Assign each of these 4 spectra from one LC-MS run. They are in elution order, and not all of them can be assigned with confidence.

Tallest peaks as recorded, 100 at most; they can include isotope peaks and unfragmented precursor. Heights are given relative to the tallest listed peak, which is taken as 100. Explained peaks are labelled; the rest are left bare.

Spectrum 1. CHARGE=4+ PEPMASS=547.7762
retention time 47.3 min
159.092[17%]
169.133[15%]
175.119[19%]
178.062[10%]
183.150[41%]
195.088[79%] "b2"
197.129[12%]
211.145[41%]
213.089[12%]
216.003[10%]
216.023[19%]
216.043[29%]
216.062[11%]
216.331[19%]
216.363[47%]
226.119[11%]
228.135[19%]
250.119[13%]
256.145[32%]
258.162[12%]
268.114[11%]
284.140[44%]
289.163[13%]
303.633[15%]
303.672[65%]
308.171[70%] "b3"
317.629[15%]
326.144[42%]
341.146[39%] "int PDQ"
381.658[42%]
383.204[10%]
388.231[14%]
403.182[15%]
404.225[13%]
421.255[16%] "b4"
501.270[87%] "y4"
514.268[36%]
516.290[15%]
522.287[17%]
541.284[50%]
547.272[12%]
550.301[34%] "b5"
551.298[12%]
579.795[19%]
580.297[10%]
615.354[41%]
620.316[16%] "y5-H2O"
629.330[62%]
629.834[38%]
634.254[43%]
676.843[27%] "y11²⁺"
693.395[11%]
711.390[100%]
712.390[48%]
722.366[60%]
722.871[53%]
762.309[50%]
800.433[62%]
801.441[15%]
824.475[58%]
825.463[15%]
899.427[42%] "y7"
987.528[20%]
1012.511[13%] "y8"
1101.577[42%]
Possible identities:
- GHILEQGTPDQLFNHPQEK (prob. 0.90)
Calculated monoisotopic mass: 2187.0709 Da
Organism: Streptococcus mutans
Residues whose order the peaks leave open: G1-H2, Q6-T8, P9-Q11, F13-H15, P16-K19

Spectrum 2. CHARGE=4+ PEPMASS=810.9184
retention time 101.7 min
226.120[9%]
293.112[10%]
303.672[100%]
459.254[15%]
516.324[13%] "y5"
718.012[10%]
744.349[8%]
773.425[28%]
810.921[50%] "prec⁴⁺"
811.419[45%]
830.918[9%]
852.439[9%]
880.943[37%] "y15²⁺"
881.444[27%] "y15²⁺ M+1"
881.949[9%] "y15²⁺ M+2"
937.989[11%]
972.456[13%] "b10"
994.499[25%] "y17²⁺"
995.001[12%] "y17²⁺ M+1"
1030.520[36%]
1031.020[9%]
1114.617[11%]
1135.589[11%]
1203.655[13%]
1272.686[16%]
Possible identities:
- DIKPSGTGESPLANLTDWLEVTREDGVKGR (prob. 0.60)
- something unlisted (prob. 0.40)

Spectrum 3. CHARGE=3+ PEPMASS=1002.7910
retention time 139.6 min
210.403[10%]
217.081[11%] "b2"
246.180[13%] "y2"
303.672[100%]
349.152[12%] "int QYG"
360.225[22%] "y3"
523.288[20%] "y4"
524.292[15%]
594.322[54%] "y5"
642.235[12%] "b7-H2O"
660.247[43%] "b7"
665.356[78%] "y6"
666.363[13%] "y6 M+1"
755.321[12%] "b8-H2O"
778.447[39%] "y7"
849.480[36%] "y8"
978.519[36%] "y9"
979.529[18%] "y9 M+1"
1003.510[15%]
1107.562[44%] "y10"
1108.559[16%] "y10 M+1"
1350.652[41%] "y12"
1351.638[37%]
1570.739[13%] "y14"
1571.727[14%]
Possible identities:
- DTDGDGVIDQYGSLGYGWEEALAAYNVK (prob. 0.90)
Calculated monoisotopic mass: 3005.3567 Da
Organism: Streptococcus mutans
Residues whose order the peaks leave open: D1-T2, D3-V7, I8-L14, G15-Y16, G17-W18, V27-K28

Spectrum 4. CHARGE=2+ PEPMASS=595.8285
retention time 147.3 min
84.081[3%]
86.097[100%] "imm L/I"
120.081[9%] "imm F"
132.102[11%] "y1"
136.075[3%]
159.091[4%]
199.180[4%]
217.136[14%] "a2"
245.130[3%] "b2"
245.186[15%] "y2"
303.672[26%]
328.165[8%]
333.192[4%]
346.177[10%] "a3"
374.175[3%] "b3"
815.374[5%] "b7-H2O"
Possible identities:
- LMENPFTLLI (prob. 0.90)
Calculated monoisotopic mass: 1189.6417 Da
Organism: Streptococcus mutans
Residues whose order the peaks leave open: L1-M2, N4-L8

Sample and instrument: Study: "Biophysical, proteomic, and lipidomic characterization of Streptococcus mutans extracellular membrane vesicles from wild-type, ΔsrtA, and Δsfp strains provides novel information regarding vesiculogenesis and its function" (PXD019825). This one is from Streptococcus mutans serotype C. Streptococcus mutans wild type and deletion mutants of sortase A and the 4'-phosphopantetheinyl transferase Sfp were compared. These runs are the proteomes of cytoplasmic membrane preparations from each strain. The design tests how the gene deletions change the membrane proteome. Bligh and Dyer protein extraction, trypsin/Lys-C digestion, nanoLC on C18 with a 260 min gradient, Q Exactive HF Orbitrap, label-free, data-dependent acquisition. Recorded for this sample: material: cytoplasmic membrane; medium: Terleckyj defined medium; genotype: wild type. enzyme=trypsin. These spectra were measured on Q Exactive HF.